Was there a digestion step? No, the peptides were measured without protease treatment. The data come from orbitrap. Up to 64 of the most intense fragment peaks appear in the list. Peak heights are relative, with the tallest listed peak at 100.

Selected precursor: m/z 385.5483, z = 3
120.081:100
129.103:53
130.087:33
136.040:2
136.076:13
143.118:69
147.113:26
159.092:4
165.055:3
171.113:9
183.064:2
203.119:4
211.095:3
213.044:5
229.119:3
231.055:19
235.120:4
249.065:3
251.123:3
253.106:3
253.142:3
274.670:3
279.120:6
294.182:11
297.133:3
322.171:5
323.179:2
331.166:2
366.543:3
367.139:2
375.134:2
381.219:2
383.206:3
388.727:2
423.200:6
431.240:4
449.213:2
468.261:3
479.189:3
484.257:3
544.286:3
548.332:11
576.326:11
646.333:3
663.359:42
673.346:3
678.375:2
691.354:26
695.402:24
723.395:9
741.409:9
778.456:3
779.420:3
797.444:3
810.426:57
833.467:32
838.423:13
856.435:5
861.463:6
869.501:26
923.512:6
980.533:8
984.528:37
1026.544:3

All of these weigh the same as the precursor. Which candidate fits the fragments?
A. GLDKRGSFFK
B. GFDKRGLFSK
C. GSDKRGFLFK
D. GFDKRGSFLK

Choose A, GLDKRGSFFK. b and y ions with a match: 8 for A, 2 for B, 5 for C and 1 for D.

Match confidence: 0.99
Peaks accounted for: imm. F (120.081); a2 (143.118); y1-H2O (129.103); y8 (984.528); y1-NH3 (130.087); a8 (833.467); y1 (147.113); y7 (869.501); y2 (294.182); y6 (741.409); b2 (171.113); y6-H2O (723.395); b8 (861.463); b8++ (431.240); y8-NH3++ (484.257); internal LD (229.119); y9+++ (366.543)